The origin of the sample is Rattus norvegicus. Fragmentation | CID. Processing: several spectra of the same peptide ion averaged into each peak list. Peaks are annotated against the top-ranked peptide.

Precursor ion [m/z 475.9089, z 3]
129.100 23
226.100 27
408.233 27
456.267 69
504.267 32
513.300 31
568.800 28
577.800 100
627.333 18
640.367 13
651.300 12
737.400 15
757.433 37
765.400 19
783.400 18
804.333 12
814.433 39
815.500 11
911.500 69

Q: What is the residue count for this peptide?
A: 13 residues long.

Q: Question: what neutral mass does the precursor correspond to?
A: 1424.705 Da, calculated as (m/z − 1.00728) × 3.

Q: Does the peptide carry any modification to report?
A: No modification to report.

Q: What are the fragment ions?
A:
504.267	y4
757.433	y6
814.433	y7
911.500	y8
456.267	y8++
513.300	y9++
577.800	y10++
627.333	y11++
129.100	y1-H2O
568.800	y10-H2O++
408.233	int(PGPR)

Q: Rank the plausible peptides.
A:
- DGVENPGPRPPYK (99%)